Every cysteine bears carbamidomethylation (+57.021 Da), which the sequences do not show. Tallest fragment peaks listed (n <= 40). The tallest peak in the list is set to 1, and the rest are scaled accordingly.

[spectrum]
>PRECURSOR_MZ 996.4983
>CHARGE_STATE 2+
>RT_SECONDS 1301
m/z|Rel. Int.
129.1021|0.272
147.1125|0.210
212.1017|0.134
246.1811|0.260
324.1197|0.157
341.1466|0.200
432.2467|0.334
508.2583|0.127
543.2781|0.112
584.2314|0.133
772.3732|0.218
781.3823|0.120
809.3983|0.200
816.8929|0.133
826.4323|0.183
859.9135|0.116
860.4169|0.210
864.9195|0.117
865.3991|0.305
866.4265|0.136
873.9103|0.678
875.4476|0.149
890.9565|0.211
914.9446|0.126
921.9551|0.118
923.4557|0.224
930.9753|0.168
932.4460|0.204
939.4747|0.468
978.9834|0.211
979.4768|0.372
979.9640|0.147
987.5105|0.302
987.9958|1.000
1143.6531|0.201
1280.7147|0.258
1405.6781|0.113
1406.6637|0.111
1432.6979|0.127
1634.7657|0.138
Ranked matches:
- NPENEQHRLGSGLQGEVK (0.99)
Modifications: none; Elemental formula: C82H134N28O30; Precursor error: -0.0 ppm; Cleavages seen: 11 of 17; Measured neutral mass: 1990.982 Da; Residues whose order the peaks leave open: N4-E5, R8-L13
Ions assigned:
y1	147.1125
y2	246.1811
y4	432.2467
y11	1143.6531
y12	1280.7147
y15++	826.4323
y16++	890.9565
y17++	939.4747
b2	212.1017
b3	341.1466
b5	584.2314
b13	1432.6979
b15++	809.3983
b16++	873.9103
b17++	923.4557
y1-H2O	129.1021
y5-NH3	543.2781
y17-NH3++	930.9753
b3-NH3	324.1197
b14-NH3++	772.3732
b16-H2O++	864.9195
b16-NH3++	865.3991
b17-NH3++	914.9446
prec-H2O++	987.5105
prec-NH3++	987.9958

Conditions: Experimental condition: run type: standard. Fragmentation = HCD. The peptides are synthetic standards.